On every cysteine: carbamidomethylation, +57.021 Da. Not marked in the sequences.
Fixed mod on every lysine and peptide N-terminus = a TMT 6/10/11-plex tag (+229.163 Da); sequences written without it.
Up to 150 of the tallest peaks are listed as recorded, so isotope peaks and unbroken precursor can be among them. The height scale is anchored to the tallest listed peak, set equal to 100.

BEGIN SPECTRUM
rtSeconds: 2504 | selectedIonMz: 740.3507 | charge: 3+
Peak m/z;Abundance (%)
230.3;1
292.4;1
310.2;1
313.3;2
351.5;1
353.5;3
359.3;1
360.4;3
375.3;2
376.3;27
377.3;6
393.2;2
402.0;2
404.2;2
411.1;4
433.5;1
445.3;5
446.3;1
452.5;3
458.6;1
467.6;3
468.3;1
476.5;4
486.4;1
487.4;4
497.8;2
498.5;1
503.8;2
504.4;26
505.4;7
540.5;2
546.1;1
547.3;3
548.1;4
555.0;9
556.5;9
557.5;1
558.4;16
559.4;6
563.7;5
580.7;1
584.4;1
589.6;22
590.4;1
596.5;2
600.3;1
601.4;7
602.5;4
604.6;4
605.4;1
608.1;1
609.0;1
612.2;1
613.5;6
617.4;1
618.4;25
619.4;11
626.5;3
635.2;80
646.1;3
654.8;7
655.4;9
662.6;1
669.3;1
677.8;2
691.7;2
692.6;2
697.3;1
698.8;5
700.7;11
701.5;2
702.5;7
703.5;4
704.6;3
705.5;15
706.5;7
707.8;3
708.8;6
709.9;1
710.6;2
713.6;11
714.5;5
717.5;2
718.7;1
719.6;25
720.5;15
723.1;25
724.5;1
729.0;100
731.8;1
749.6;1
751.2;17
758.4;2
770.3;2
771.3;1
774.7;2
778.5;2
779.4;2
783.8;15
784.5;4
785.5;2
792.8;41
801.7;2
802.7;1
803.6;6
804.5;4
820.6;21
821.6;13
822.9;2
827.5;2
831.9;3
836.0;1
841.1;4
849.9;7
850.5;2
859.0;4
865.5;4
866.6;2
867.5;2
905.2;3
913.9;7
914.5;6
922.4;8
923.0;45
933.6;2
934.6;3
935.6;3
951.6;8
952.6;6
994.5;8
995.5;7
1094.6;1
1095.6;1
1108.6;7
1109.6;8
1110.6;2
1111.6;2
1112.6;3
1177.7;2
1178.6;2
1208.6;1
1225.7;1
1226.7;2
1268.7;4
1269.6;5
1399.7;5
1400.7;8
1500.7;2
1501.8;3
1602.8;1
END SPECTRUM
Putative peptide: SGAIM[Oxidation]CENCMTTNQK, probability 0.99
Theoretical neutral mass: 2218.0256 Da | Precursor mass error: +2.1 ppm | Bond coverage: 12 of 14 | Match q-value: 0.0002 | From protein: Transcriptional repressor p66-alpha (GATAD2A, Q86YP4)
Assignments: 376.3 = y1+, 504.4 = y2+, 618.4 = y3+, 719.6 = y4+, 820.6 = y5+, 951.6 = y6+, 1111.6 = y7+, 556.5 = y7++, 613.5 = y8++, 445.3 = b3+, 558.4 = b4+, 705.5 = b5+, 865.5 = b6+, 994.5 = b7+, 1108.6 = b8+, 555.0 = b8++, 1268.7 = b9+, 635.2 = b9++, 1399.7 = b10+, 700.7 = b10++, 751.2 = b11++, 922.4 = b14++, 487.4 = y2-NH3+, 601.4 = y3-NH3+, 702.5 = y4-NH3+, 803.6 = y5-NH3+, 933.6 = y6-H2O+, 792.8 = b12-H2O++, 377.3 = y1+ isotope, 446.3 = b3+ isotope, 505.4 = y2+ isotope, 559.4 = b4+ isotope, 619.4 = y3+ isotope, 703.5 = y4-NH3+ isotope, 706.5 = b5+ isotope, 720.5 = y4+ isotope, 804.5 = y5-NH3+ isotope, 821.6 = y5+ isotope, 866.6 = b6+ isotope, 952.6 = y6+ isotope

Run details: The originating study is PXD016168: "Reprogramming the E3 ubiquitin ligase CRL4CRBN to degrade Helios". Biological source: Homo sapiens. The sample: run type: fraction series; strain: Jurkat; material: cells; health: T-cell acute lymphoblastic leukemia cell line; time: 4 hours; tmt channels: vehicle (DMSO) x3, ALV1 1 µM, ALV2 1 µM; fraction: 20. Digest: trypsin. Spectra from Orbitrap Fusion Lumos, fragmentation method CID. The fragment scans are low resolution (about ±0.5 m/z).